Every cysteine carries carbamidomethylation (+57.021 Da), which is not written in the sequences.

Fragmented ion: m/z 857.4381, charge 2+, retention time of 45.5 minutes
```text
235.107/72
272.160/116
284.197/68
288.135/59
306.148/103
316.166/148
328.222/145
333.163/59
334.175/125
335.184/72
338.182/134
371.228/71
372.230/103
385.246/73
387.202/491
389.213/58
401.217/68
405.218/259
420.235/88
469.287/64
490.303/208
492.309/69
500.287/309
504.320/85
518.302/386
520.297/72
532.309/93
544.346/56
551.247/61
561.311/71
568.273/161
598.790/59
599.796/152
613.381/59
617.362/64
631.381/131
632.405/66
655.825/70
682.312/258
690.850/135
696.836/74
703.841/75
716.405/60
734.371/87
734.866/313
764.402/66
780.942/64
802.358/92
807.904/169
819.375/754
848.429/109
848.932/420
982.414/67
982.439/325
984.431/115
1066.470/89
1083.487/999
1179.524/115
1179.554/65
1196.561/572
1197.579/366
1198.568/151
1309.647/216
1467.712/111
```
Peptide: VFSAIITYHNTEYR
Confidence: 99%
PTMs: none
Chemical formula: C79H116N20O23
Error: +5.5 ppm
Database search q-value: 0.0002
Stretches of unproven order: T11-E12, Y13-R14
Peak annotations: 1083.49: y8, 819.38: y6, 1196.56: y9, 387.20: b4-H2O, 848.93: precursor-NH3 2+, 518.30: b5, 982.44: y7, 500.29: b5-H2O, 405.22: b4, 682.31: y5, 1309.65: y10, 490.30: a5, 807.90: y13 2+, 568.27: y4, 316.17: b3-H2O, 328.22: internal-IIT, 690.85: y11 2+, 338.18: y2, 631.38: b6, 334.18: b3, 272.16: internal-SAI, 1467.71: y12, 848.43: precursor-H2O 2+, 802.36: y6-NH3, 1066.47: y8-NH3, 734.37: y12 2+, 385.25: internal-SAII, 235.11: internal-FS, 1179.55: y9-NH3, 551.25: y4-NH3, 598.79: y9 2+, 613.38: b6-H2O

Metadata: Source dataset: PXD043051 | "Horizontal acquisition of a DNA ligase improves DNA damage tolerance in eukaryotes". organism=Adineta vaga. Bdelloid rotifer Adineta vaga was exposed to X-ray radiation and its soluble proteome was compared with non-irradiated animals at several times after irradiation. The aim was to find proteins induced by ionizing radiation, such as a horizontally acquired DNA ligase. The sample: material: whole animal soluble protein extract. Peptides were produced with trypsin as the protease. Instrument | timsTOF Pro.